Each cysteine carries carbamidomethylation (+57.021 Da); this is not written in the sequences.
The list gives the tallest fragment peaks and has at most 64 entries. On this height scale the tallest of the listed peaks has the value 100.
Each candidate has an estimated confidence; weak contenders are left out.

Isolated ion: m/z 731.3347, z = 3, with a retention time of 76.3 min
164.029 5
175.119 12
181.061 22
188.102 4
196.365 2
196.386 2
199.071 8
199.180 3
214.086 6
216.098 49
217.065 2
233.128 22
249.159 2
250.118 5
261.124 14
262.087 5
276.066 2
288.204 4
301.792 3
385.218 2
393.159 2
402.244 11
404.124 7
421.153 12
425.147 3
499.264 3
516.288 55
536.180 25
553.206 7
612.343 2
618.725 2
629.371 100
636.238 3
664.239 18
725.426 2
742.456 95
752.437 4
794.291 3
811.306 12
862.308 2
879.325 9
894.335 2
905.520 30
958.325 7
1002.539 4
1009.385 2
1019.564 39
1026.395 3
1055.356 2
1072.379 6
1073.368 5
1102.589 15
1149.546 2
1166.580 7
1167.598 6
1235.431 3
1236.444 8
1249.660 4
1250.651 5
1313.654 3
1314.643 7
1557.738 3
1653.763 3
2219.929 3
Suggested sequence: SQPYCDQFM(+15.99)NYLLNNLR
Assignment confidence: near certain
Modified residues: oxidation on M9
Monoisotopic mass: 2190.9827 Da
Precursor error: -0.2 ppm
Intensity explained: 80%
Bonds covered: 12 of 16
Labelled peaks: y1 175.12, a2 188.10, b2-17 199.07, b2 216.10, internal PY-28 233.13, internal PY 261.12, internal M(+15.99)N 262.09, internal CD 276.07, y2 288.20, y3-17 385.22, y3 402.24, internal CDQ 404.12, internal PYC 421.15, internal M(+15.99)NY 425.15, y4-17 499.26, y4 516.29, internal PYCD 536.18, y5-17 612.34, y5 629.37, b5 636.24, internal PYCDQ 664.24, y6-17 725.43, y6 742.46, internal PYCDQF 811.31, b7-17 862.31, b7 879.33, y7 905.52, y8-17 1002.54, b8-17 1009.39, y8 1019.56, b8 1026.40, y9 1166.58, y10-64 1249.66, y10 1313.65

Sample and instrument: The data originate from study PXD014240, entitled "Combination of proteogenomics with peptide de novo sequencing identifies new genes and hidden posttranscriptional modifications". Species of origin: Sordaria macrospora. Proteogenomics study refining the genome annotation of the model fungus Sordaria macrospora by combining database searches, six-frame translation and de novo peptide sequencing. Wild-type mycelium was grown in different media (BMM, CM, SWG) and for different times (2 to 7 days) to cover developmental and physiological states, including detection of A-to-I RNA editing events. Sample conditions: strain: R19027 (wild type); genotype: wild type; genome: PRJNA391581; material: mycelium; time: 7 days; medium: BMM liquid medium; method: trypsin digestion, pH 8. The sample was digested using trypsin.